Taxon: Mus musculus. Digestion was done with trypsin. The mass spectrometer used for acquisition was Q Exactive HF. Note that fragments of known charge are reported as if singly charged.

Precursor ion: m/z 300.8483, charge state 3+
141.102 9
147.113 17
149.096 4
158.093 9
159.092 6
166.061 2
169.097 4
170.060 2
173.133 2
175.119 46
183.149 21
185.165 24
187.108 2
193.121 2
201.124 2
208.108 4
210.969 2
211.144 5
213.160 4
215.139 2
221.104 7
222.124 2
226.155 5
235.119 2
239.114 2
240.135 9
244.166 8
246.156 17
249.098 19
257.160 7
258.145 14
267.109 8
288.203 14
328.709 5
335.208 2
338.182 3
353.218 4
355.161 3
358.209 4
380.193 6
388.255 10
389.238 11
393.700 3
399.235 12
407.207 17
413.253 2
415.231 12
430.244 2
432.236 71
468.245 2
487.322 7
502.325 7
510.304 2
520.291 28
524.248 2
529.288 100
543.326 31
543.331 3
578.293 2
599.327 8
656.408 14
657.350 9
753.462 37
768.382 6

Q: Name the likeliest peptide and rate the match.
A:
#1 FPIKGNPK (high)

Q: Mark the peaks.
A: y1 at 147.11, y2-H2O at 226.16, y2 at 244.17, y6^2 at 328.71, b3 at 358.21, y4 at 415.23, y5 at 543.33, b5 at 543.33, y6 at 656.41, y7 at 753.46

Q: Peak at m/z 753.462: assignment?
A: m/z 753.462 represents y7, namely the last 7 residues (PIKGNPK), charge 1+.

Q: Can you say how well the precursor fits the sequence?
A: That is an error of +0.2 ppm, since the calculated m/z is 300.8482.